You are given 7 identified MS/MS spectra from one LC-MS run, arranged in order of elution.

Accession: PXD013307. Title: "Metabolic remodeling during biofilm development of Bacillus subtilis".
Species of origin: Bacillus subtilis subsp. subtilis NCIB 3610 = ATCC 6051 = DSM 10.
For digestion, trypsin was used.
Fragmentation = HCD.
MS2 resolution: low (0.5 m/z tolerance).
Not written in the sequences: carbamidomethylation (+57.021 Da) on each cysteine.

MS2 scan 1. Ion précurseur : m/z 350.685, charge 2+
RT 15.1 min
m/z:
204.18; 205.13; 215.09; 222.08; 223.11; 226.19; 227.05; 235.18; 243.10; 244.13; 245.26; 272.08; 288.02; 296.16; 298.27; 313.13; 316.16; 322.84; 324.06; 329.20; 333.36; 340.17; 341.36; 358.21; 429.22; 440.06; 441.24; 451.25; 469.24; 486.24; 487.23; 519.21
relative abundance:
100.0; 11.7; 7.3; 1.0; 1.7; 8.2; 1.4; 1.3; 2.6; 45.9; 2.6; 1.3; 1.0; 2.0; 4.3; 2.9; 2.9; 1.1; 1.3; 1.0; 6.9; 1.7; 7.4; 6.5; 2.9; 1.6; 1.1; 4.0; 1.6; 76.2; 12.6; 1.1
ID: DVGANPK
Assignment confidence: firm
Ions assigned:
358.21 → y_3+
486.24 → y_5+
215.09 → b_2+
226.19 → y_2-H2O+
244.13 → y_2+ or a_3+
487.23 → y_5+ M+1

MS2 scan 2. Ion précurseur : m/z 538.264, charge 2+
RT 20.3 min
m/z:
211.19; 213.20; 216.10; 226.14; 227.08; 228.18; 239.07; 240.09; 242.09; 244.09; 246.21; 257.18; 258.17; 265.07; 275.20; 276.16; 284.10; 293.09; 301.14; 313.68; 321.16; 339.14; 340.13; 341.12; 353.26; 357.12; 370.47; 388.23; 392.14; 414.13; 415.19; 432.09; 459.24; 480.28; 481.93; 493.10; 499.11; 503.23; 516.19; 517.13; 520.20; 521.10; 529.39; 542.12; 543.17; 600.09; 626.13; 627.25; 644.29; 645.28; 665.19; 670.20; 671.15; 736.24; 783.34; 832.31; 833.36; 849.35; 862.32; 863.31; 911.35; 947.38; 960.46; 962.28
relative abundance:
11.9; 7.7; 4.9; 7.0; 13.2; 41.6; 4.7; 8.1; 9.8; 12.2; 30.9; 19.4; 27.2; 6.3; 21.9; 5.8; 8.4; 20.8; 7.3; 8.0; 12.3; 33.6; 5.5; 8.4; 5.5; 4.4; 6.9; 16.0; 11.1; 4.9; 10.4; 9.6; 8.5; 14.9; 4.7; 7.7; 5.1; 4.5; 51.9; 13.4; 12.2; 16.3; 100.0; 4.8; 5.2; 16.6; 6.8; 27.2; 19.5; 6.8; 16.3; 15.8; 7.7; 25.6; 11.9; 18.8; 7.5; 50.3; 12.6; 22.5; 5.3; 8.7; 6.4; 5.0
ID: QDGMQGAIQK
Assignment confidence: firm
Ions assigned:
275.20 → y_2+
388.23 → y_3+
459.24 → y_4+
516.19 → y_5+
644.29 → y_6+
832.31 → y_8+
947.38 → y_9+
244.09 → b_2+
301.14 → b_3+
432.09 → b_4+
257.18 → y_2-H2O+
258.17 → y_2-NH3+
627.25 → y_6-NH3+
226.14 → b_2-H2O+
227.08 → b_2-NH3+
284.10 → b_3-NH3+
414.13 → b_4-H2O+
415.19 → b_4-NH3+
542.12 → b_5-H2O+
543.17 → b_5-NH3+
600.09 → b_6-NH3+
670.20 → b_7-H2O+
783.34 → b_8-H2O+
911.35 → b_9-H2O+
216.10 → a_2+
529.39 → parent-H2O++
517.13 → y_5+ M+1
645.28 → y_6+ M+1
833.36 → y_8+ M+1

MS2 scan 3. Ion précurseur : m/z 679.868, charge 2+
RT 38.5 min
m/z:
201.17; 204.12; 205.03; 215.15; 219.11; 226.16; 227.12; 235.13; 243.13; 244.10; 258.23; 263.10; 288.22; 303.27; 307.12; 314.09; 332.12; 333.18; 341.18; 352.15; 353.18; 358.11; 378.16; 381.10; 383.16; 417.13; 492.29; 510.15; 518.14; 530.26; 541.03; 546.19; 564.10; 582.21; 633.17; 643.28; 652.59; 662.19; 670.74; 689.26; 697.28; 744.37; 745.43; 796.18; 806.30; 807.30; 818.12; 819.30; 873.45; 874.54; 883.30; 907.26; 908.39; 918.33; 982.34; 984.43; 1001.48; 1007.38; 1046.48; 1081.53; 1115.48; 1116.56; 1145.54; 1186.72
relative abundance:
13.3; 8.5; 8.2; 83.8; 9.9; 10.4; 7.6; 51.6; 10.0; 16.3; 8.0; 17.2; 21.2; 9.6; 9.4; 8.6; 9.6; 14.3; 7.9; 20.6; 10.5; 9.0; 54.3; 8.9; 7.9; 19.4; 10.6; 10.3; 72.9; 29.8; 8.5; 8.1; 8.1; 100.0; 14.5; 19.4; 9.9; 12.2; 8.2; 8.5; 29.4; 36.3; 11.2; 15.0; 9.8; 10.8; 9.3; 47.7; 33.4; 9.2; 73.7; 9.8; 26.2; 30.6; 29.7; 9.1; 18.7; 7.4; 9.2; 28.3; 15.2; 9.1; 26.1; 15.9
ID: TAANQETILELR
Assignment confidence: firm
Ions assigned:
288.22 → y_2+
417.13 → y_3+
530.26 → y_4+
643.28 → y_5+
744.37 → y_6+
873.45 → y_7+
1001.48 → y_8+
1115.48 → y_9+
1186.72 → y_10+
244.10 → b_3+
358.11 → b_4+
984.43 → y_8-NH3+
341.18 → b_4-NH3+
670.74 → parent-H2O++
745.43 → y_6+ M+1
874.54 → y_7+ M+1
1116.56 → y_9+ M+1

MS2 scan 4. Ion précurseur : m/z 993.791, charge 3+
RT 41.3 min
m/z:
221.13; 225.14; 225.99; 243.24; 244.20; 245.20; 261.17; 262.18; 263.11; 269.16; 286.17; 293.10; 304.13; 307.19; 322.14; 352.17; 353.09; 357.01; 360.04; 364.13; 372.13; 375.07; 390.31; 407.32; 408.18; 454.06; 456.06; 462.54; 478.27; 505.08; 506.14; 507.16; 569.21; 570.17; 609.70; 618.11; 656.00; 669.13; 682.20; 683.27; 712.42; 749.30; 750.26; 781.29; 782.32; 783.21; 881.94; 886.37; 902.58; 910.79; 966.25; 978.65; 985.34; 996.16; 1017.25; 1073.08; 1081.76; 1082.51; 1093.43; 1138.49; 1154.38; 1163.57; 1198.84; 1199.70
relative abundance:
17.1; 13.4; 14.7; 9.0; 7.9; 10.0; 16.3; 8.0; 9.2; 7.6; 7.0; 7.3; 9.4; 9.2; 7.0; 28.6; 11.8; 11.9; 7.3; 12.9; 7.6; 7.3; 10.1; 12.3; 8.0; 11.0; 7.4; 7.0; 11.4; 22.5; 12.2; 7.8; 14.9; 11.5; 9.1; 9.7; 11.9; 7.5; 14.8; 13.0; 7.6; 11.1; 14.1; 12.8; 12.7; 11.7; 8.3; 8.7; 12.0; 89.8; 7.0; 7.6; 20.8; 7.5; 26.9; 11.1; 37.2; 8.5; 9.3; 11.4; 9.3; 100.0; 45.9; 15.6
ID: GYMMTAYENVPLWHERDISHSSAER
Assignment confidence: good
Ions assigned:
304.13 → y_2+
375.07 → y_3+
886.37 → y_8+
712.42 → y_12++
910.79 → y_15++
1017.25 → y_17++
1081.76 → y_18++
1198.84 → y_20++
221.13 → b_2+
352.17 → b_3+
286.17 → y_2-H2O+
1138.49 → b_19-H2O++

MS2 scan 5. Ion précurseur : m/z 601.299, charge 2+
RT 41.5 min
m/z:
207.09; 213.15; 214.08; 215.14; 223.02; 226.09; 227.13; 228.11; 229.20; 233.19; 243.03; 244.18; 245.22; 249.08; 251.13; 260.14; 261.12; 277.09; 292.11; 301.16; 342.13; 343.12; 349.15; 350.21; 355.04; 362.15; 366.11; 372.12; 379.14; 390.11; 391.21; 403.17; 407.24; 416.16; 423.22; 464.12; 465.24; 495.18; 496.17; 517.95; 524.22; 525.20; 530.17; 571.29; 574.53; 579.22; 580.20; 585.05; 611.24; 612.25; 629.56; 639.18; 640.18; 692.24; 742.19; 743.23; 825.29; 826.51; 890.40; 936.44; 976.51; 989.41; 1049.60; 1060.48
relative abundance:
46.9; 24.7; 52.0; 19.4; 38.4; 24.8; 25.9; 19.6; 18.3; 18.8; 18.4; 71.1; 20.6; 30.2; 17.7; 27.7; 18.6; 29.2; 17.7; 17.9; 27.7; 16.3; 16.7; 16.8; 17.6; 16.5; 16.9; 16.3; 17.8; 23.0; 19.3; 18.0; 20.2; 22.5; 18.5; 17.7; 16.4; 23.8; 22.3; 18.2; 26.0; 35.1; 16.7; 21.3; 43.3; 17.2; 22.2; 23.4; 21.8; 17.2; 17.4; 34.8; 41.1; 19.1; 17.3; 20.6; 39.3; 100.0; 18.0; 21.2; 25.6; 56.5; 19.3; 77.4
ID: AAAYWDTYLK
Assignment confidence: good
Ions assigned:
260.14 → y_2+
423.22 → y_3+
524.22 → y_4+
639.18 → y_5+
825.29 → y_6+
530.17 → y_8++
214.08 → b_3+
349.15 → a_4+

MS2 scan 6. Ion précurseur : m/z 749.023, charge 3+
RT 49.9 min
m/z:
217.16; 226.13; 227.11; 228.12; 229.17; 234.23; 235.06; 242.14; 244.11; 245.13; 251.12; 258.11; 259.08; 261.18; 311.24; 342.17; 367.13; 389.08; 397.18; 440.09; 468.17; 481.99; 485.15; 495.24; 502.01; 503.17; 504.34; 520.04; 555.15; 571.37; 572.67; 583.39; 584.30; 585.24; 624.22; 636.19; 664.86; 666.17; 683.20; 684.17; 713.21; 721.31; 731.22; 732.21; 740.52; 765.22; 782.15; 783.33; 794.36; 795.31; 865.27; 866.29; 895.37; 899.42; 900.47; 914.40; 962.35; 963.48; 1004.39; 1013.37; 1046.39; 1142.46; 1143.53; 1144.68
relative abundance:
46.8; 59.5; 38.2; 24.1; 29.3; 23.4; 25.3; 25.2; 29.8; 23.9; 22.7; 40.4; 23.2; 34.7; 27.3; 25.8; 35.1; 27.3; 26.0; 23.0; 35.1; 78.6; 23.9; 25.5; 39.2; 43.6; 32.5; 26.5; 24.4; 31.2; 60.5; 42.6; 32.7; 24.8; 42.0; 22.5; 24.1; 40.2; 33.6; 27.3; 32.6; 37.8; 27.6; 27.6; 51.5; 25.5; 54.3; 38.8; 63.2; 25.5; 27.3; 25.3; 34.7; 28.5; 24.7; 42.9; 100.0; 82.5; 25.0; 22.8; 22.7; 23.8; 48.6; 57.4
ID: QEFDYVIIDCPAGIEQGYK
Assignment confidence: firm
Ions assigned:
367.13 → y_3+
495.24 → y_4+
624.22 → y_5+
794.36 → y_7+
865.27 → y_8+
962.35 → y_9+
481.99 → y_9++
258.11 → b_2+
520.04 → b_4+
683.20 → b_5+
895.37 → b_7+
503.17 → b_4-NH3+
666.17 → b_5-NH3+
765.22 → b_6-NH3+
782.15 → y_14++ or b_6+
795.31 → y_7+ M+1

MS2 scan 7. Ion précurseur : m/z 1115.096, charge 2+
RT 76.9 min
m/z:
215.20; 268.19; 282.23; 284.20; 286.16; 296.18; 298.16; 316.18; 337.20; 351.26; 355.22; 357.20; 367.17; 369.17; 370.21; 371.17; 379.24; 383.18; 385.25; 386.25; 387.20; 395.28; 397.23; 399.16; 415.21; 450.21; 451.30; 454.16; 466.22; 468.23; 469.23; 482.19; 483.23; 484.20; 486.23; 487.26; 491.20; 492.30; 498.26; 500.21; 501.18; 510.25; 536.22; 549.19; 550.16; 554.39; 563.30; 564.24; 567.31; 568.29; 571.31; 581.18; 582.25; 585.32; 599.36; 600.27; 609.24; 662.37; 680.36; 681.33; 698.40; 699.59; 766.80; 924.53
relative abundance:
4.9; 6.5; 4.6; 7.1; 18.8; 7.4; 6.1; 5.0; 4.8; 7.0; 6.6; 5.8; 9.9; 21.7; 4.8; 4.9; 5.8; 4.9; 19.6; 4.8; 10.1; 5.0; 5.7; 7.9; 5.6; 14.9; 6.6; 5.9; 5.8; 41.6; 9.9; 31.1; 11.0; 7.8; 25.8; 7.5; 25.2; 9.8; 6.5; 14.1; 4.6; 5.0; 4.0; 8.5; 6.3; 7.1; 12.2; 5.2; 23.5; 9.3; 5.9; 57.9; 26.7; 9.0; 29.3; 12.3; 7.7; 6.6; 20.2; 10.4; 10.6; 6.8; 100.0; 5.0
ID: VTITALVPPLAMVWMDAASSR
Assignment confidence: good
Ions assigned:
491.20 → y_5+
766.80 → y_14++
415.21 → b_4+
486.23 → b_5+
599.36 → b_6+
698.40 → b_7+
296.18 → b_3-H2O+
397.23 → b_4-H2O+
468.23 → b_5-H2O+
581.18 → b_6-H2O+
680.36 → b_7-H2O+
286.16 → a_3+
387.20 → a_4+
571.31 → a_6+
469.23 → b_5-H2O+ M+1
487.26 → b_5+ M+1
492.30 → y_5+ M+1
582.25 → b_6-H2O+ M+1
600.27 → b_6+ M+1
681.33 → b_7-H2O+ M+1